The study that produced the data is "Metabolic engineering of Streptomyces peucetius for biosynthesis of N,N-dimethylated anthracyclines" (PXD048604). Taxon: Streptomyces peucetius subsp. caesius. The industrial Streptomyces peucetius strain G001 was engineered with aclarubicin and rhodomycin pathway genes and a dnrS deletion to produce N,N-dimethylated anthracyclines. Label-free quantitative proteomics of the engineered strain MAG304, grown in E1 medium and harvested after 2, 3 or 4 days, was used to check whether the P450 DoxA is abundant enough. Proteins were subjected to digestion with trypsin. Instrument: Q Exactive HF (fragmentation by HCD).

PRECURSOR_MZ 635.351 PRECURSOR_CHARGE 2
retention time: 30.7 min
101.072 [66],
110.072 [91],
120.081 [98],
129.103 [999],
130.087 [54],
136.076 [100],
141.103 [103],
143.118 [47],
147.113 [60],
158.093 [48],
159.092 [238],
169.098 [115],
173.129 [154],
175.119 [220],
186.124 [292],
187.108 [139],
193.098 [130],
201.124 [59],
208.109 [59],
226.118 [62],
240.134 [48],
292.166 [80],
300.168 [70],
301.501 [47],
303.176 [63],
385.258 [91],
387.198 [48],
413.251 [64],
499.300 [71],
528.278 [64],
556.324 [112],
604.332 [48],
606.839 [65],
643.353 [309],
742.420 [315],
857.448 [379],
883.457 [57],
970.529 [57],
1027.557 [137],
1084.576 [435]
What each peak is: 175.119: y1 +R, 499.300: y4 +PLN, 556.324: y5 +G, 643.353: y6 +S, 742.420: y7 +V, 857.448: y8 +D, 970.529: y9 +I, 1027.557: y10 +G, 1084.576: y11 +G, 606.839: y12++ +K, 186.124: b2 +GK, 300.168: b4 +GG, 413.251: b5 +I, 528.278: b6 +D, 158.093: y1-NH3, 169.098: b2-NH3, 226.118: b3-NH3, 385.258: a5, 187.108: internal VS
Assignment: GKGGIDVSGPLNR
Posterior probability: 0.99
Lower-ranked matches: none close
Molecular formula: C53H92N18O18
Theoretical neutral mass: 1268.6837 Da
Share of listed intensity explained: 53%
Precursor neutral mass: 1268.687 Da
Order taken from the database: P10-N12